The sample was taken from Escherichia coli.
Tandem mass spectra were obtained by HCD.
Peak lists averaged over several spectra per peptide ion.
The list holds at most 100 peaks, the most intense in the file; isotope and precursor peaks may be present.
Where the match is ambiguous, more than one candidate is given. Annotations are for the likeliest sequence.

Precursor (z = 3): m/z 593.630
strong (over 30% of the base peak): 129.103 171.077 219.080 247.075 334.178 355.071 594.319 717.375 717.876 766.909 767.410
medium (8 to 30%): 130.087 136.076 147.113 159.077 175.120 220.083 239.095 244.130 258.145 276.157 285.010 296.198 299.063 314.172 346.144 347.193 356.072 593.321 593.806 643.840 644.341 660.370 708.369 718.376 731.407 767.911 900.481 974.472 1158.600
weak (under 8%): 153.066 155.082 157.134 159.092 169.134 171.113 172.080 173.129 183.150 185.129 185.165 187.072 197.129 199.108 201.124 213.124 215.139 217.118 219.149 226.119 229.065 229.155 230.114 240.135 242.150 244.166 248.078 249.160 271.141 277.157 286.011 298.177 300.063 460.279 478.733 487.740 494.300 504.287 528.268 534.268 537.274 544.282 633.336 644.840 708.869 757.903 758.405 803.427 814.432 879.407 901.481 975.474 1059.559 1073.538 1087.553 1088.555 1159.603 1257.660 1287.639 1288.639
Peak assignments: 147.113 y1 +K, 276.157 y2 +E, 347.193 y3 +A, 460.279 y4 +L, 803.427 y8, 900.481 y9 +P, 643.840 y12++ +TRE, 717.375 y13++ +F, 766.909 y14++ +V, 247.075 b2 +DM, 346.144 b3 +V, 879.407 b7, 129.103 y1-H2O, 130.087 y1-NH3, 258.145 y2-H2O, 708.369 y13-H2O++, 757.903 y14-H2O++, 229.065 b2-H2O, 219.080 a2, 155.082 internal-PG, 157.134 internal-LA-CO, 159.077 internal-GT, 185.129 internal-LA, 230.114 internal-TQ, 242.150 internal-QL, 314.172 internal-LAE, 504.287 internal-VFTR, 534.268 internal-FTRE, 220.083 a2 iso1, 248.078 b2 iso1, 644.341 y12++ iso1, 644.840 y12++ iso2, 708.869 y13-H2O++ iso1, 717.876 y13++ iso1, 718.376 y13++ iso2, 758.405 y14-H2O++ iso1, 767.410 y14++ iso1, 767.911 y14++ iso2, 901.481 y9 iso1
Top hit: DMVFTREPGGTQLAEK [near certain]
Calculated mass: 1777.8669 Da
Matched intensity: 52%
Bond coverage: 9 of 15
Species: Escherichia coli
Order not shown by the fragments: D1-M2, T5-E7, G9-Q12